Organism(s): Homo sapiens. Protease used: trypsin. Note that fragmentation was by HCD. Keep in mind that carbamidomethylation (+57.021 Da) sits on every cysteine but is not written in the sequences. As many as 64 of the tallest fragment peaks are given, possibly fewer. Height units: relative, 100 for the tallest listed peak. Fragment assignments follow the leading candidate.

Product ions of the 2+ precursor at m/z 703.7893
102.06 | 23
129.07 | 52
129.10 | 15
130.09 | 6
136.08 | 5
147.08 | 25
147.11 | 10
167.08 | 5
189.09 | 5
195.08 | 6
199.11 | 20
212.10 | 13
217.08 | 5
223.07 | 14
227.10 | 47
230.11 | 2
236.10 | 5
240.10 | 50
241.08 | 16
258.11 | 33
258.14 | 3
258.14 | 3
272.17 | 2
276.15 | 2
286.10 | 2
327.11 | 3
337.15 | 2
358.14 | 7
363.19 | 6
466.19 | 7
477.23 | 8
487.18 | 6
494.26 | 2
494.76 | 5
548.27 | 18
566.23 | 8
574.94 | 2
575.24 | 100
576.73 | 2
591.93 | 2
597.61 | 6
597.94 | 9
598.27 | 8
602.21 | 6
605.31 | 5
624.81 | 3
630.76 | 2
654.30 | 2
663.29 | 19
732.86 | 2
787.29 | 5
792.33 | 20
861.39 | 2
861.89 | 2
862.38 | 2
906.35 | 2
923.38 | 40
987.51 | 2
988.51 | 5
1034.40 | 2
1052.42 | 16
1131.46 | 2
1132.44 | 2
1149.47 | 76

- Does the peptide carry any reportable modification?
  No modifications to list.

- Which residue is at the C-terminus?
  Lysine, written K.

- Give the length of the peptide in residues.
  The peptide has 12 residues.

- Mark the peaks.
  - 147.11: y1
- 276.15: y2
- 363.19: y3
- 477.23: y4
- 548.27: y5
- 663.29: y6
- 792.33: y7
- 923.38: y8
- 1052.42: y9
- 1149.47: y10
- 575.24: y10(2+)
- 258.11: b2
- 129.10: y1-H2O
- 130.09: y1-NH3
- 258.14: y2-H2O
- 906.35: y8-NH3
- 1034.40: y9-H2O
- 1131.46: y10-H2O
- 1132.44: y10-NH3
- 566.23: y10-H2O(2+)
- 240.10: b2-H2O
- 241.08: b2-NH3
- 337.15: b3-H2O
- 466.19: b4-H2O
- 102.06: a1
- 230.11: a2
- 189.09: internal SE-CO
- 199.11: internal PE-CO
- 217.08: internal SE
- 227.10: internal PE
- 358.14: internal PEM
- 487.18: internal PEME
- 602.21: internal PEMED

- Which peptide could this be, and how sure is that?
  EQPEMEDANSEK
How sure: high, 99%
Close rivals: none in contention

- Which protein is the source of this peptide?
  Serine/threonine-protein kinase PRP4 homolog (PRP4K, Q13523), residues 11 to 22.

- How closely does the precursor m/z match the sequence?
  Theoretical m/z 703.7906; mass error -1.9 ppm.

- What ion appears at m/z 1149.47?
  That's y10 at m/z 1149.47, in other words the last 10 residues (PEMEDANSEK), charge 1+.